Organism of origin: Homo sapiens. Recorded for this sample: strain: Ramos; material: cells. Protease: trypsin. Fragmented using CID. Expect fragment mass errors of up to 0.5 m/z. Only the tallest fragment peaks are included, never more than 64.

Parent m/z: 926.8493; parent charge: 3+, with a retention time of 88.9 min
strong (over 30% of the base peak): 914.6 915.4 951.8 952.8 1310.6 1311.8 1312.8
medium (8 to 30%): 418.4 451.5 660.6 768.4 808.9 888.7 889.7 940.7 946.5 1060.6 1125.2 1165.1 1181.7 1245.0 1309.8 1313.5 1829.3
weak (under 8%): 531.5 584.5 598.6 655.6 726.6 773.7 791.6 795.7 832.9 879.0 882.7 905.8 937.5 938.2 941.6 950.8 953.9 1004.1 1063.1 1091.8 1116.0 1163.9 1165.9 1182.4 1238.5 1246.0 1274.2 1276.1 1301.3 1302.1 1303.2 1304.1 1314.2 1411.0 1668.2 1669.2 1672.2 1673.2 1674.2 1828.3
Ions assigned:
418.4,b1
451.5,y1
531.5,b2
598.6,y2
655.6,y3
660.6,b3
726.6,y4
768.4,y12++
773.7,b4
808.9,b12++
888.7,b5
889.7,b5 isotope
905.8,b14-H2O++
914.6,b14++
951.8,y6
952.8,y6 isotope
1163.9,y8
1165.1,b19++
1245.0,b8
1246.0,b8 isotope
Peptide: [TMTpro]-LLELDQVEGTGRPDPQAGFK[TMTpro]
Confidence: almost certain
Next best: none close
Chemical formula: C111[13C]14H202N28[15N]4O38; Monoisotopic mass: 2777.5209 Da; Precursor error: +1.9 ppm; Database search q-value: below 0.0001; Protein: Docking protein 3 (DOK3, Q7L591); Measured neutral mass: 2777.526 Da